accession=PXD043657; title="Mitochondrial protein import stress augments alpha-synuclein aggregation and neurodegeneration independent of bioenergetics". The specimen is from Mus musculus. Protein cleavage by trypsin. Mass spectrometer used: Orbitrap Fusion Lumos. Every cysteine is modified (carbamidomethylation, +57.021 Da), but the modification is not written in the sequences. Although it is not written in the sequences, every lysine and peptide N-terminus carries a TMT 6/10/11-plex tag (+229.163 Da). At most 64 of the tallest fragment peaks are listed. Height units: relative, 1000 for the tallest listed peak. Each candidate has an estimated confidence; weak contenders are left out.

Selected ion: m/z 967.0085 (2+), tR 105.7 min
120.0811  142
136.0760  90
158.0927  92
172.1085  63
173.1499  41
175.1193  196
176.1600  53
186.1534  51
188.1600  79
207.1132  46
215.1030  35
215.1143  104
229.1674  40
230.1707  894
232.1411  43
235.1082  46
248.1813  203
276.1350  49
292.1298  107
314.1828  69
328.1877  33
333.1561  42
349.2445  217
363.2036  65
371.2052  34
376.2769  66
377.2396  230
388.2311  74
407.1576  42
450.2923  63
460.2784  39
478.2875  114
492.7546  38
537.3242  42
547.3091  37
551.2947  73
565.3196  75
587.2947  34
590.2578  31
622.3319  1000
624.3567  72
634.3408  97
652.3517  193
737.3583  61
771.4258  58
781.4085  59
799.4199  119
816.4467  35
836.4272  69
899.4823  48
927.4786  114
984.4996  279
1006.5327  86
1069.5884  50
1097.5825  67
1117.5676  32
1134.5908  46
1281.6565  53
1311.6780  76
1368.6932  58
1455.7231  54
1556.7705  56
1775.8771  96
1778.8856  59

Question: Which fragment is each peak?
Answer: y6 (622.3319), whole tag (230.1707), b7 (984.4996), b1 (377.2396), a1 (349.2445), y1 (175.1193), b4 (652.3517), F immonium (120.0811), b5 (799.4199), b2 (478.2875), b6 (927.4786), internal AYG (292.1298), y2-NH3 (215.1143), b4-H2O (634.3408), y1-NH3 (158.0927), Y immonium (136.0760), y10 (1006.5327), b10 (1311.6780), b3 (565.3196), y4 (388.2311), y5 (551.2947), a4 (624.3567), y8 (836.4272), y3-NH3 (314.1828), b8 (1097.5825), a2 (450.2923), y7 (737.3583), b5-H2O (781.4085), y13 (1368.6932), a5 (771.4258), y15 (1556.7705), y14 (1455.7231), y12 (1281.6565), a8 (1069.5884), internal FQ (276.1350), a6 (899.4823), y11 (1134.5908), internal SF-CO (207.1132), internal SF (235.1082), y2 (232.1411), internal FQG (333.1561), internal DAYG (407.1576), a3 (537.3242), b2-H2O (460.2784), b3-H2O (547.3091), internal VD (215.1030), y4-NH3 (371.2052), internal IVD (328.1877), y11-NH3 (1117.5676)

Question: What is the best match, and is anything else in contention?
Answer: {"FTSSFQGIVDAYGVGR": "99%"}

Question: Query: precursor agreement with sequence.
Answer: Using the theoretical m/z of 967.0045, one obtains an error of +4.2 ppm.

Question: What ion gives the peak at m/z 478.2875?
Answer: m/z 478.2875 is b2: the first 2 residues (FT), charge 1+.